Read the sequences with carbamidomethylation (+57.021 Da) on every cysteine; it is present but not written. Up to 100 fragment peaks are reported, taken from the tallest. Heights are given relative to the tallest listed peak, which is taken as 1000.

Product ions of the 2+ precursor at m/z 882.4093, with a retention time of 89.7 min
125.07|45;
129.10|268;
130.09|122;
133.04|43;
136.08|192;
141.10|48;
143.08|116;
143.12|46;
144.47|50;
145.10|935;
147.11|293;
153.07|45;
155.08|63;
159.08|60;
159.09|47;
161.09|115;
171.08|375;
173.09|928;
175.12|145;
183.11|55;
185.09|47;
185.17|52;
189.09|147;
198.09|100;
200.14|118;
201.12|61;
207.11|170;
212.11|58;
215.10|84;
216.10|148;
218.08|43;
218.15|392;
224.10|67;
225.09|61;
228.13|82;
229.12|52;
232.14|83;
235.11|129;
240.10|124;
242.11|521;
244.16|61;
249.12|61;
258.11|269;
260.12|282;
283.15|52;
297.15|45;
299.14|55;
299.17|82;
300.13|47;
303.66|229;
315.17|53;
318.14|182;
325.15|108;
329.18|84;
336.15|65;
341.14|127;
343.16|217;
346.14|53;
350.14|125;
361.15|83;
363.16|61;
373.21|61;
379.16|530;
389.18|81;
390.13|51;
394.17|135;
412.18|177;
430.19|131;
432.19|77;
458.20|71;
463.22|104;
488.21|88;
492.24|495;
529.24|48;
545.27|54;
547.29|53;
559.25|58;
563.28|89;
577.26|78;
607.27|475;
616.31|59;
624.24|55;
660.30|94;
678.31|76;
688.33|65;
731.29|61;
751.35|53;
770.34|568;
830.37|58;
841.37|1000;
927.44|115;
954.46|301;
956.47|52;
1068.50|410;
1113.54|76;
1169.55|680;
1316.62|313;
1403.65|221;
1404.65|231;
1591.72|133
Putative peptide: not identified
Neutral mass: 1762.804 Da

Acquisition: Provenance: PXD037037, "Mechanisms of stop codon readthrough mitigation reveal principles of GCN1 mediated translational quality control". Species listed for the study: Caenorhabditis elegans and Homo sapiens. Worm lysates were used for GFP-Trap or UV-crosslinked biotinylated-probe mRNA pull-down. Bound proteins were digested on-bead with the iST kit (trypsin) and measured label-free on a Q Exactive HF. The protease used was trypsin. Spectra were recorded on Q Exactive HF using HCD fragmentation.